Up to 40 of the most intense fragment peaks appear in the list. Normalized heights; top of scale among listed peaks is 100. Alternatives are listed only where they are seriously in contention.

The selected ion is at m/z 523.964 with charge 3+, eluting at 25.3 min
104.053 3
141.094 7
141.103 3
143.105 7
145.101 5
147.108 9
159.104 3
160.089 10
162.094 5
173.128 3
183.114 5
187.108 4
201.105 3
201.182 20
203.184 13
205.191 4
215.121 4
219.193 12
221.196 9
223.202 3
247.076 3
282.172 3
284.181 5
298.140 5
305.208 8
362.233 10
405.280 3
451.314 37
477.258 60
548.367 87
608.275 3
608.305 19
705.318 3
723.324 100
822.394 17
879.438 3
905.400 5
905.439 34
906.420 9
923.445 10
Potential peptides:
#1 [iTRAQ8plex]-GDMDVTVPK[iTRAQ8plex]	firm
Mods: an iTRAQ 8-plex tag on the N-terminus and an iTRAQ 8-plex tag on K9; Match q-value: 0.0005; From protein: AHNAK nucleoprotein (Ahnak, E9Q616); Observed mass: 1568.870 Da
Ions assigned:
104.053 3 immonium M
141.094 7 none
141.103 3 none
143.105 7 none
145.101 5 none
147.108 9 none
159.104 3 none
160.089 10 none
162.094 5 none
173.128 3 none
183.114 5 none
187.108 4 none
201.105 3 none
201.182 20 none
203.184 13 none
205.191 4 none
215.121 4 none
219.193 12 none
221.196 9 none
223.202 3 none
247.076 3 internal-DM
282.172 3 none
284.181 5 none
298.140 5 none
305.208 8 none
362.233 10 b1
405.280 3 none
451.314 37 y1
477.258 60 b2
548.367 87 y2
608.275 3 none
608.305 19 b3
705.318 3 b4-H2O
723.324 100 b4
822.394 17 b5
879.438 3 none
905.400 5 none
905.439 34 b6-H2O
906.420 9 none
923.445 10 b6

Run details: Organism(s): Mus musculus. Conditions of this sample: material: cultured fibroblast cells; time: 24 h treatment; medium: DMEM with 10% fetal bovine serum; mixed in run: normal NIH-3T3 and Ras-transformed NIH-3T3 cells treated with vehicle (DMSO), geldanamycin, PU-H71 or pochoxime A. Protein cleavage by trypsin. What were the spectra measured on? TripleTOF 5600.